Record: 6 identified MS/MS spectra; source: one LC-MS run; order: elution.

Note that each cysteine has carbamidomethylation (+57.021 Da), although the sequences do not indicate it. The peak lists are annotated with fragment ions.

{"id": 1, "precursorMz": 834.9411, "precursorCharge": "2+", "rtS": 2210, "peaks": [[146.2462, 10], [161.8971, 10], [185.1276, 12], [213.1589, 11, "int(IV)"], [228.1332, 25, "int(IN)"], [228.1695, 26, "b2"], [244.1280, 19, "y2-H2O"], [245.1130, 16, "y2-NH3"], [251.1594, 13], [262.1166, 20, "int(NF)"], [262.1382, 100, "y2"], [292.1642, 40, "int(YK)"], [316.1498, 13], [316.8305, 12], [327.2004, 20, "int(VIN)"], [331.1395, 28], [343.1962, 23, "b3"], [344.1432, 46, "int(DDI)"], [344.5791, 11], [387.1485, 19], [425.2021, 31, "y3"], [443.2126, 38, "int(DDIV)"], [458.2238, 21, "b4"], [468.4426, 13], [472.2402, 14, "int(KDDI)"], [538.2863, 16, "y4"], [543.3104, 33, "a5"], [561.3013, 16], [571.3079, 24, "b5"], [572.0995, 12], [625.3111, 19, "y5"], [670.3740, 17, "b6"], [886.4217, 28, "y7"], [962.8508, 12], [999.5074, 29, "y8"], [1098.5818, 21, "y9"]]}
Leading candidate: VKDDIVINFSLYKD
Posterior probability: 0.99
Monoisotopic mass: 1667.8770 Da | Precursor error: -5.6 ppm | Backbone bonds with an ion: 10 of 13

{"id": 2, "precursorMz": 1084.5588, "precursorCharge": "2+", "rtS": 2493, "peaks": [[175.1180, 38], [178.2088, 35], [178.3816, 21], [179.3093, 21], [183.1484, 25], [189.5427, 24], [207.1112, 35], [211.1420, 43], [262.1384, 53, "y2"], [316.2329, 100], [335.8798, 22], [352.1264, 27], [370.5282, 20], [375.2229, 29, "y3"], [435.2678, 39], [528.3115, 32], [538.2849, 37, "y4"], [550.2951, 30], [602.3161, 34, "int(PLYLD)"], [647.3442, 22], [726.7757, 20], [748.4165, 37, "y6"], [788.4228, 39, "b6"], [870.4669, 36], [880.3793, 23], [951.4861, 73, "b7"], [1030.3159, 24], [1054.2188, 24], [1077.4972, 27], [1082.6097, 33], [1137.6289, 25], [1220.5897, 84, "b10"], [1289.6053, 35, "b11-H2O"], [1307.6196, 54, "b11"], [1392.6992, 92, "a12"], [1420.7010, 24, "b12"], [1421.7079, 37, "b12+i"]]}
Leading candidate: RLEELFYPGDSIPLYLDK
Posterior probability: 0.90
Monoisotopic mass: 2167.1201 Da | Precursor error: -7.9 ppm | Backbone bonds with an ion: 8 of 17

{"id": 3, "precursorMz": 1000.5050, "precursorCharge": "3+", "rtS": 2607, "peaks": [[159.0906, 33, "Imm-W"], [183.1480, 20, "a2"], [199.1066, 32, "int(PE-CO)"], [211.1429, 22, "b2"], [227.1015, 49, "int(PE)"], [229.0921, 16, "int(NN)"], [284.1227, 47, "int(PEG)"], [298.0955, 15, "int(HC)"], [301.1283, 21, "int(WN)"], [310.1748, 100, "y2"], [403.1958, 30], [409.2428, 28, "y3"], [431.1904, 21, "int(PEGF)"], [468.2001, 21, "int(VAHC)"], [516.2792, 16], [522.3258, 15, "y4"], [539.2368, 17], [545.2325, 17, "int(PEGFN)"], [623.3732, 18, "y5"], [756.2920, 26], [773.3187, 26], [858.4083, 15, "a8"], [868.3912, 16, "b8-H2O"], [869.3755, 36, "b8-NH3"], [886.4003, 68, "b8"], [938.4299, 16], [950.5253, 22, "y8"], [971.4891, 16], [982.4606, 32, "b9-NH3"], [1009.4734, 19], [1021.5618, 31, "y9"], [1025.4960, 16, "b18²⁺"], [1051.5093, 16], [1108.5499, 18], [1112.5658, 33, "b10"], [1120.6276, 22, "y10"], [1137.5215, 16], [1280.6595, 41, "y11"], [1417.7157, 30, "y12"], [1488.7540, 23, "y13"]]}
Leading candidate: IPEGFNNNIIWNVAHCVAAQQTLVYK
Posterior probability: 0.99
Monoisotopic mass: 2998.5123 Da | Precursor error: -6.4 ppm | Backbone bonds with an ion: 13 of 25

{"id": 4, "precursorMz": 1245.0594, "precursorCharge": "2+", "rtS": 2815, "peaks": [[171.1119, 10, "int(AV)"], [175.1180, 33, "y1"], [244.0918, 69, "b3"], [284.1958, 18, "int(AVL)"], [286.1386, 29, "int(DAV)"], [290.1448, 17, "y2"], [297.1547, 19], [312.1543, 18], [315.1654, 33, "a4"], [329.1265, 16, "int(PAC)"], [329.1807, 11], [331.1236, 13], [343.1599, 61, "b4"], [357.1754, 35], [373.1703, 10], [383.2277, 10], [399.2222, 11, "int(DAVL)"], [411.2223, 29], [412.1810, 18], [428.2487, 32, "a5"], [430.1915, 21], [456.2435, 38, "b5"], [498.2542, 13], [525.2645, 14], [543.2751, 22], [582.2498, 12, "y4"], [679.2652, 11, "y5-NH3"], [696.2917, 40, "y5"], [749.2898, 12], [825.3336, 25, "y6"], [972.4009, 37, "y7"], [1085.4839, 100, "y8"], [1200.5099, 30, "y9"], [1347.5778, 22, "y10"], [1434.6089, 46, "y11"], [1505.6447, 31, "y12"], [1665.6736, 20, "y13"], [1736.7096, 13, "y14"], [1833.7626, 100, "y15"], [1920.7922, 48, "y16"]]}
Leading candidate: GDAVLLSPACASFDLFENYEDR
Posterior probability: 0.99
Monoisotopic mass: 2488.1217 Da | Precursor error: -7.0 ppm | Backbone bonds with an ion: 18 of 21

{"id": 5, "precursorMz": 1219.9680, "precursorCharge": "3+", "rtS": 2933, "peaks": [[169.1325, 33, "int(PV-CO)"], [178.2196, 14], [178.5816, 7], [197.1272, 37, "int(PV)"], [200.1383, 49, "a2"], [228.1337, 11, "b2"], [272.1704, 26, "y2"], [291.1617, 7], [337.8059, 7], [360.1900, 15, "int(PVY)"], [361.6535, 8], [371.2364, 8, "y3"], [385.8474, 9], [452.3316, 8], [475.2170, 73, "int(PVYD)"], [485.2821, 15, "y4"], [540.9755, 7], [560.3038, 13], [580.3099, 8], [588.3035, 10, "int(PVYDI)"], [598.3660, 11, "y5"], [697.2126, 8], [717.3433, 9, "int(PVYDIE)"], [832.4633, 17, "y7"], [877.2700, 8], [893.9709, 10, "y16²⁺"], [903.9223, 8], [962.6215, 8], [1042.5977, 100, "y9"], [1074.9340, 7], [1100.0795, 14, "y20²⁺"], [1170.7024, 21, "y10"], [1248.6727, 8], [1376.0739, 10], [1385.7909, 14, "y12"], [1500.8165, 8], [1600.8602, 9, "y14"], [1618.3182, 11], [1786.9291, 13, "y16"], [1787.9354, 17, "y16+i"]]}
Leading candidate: NIPVYDIETTAEIADLLGETNSQKPISFLNVPR
Posterior probability: 0.90
Monoisotopic mass: 3656.8938 Da | Precursor error: -3.2 ppm | Backbone bonds with an ion: 12 of 32

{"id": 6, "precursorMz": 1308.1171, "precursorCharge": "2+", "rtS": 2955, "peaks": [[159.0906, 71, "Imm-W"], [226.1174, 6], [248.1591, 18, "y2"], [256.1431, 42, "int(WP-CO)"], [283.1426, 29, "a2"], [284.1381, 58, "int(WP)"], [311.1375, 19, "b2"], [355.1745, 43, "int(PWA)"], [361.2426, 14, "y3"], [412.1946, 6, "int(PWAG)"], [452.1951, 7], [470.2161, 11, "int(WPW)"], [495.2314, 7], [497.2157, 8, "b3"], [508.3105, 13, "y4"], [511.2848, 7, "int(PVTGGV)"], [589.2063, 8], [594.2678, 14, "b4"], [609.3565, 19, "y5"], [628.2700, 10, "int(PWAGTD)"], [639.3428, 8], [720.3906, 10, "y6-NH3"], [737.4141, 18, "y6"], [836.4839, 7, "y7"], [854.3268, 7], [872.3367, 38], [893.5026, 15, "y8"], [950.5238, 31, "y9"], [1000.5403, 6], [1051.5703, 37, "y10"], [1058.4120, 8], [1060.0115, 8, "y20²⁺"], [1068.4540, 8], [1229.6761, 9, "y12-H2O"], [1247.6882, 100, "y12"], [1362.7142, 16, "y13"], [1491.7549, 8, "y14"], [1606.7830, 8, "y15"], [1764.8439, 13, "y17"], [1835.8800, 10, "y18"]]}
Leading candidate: YFWPWAGTDEDPVTGGVQTFLTK
Posterior probability: 0.99
Monoisotopic mass: 2614.2380 Da | Precursor error: -7.0 ppm | Backbone bonds with an ion: 18 of 22

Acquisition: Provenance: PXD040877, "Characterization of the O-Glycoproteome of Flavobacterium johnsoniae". Species sampled: Flavobacterium johnsoniae UW101. Cells fractionated into membrane, soluble and culture fluid; SDS-PAGE, 12 gel bands excised, in-gel trypsin digestion; label-free LC-MS/MS on Orbitrap Fusion Lumos. Sample conditions: strain: UW101; material: soluble fraction; extract: SDS-PAGE gel bands, trypsin digest. Enzyme used for proteolysis: trypsin. Instrument used: Orbitrap Fusion Lumos.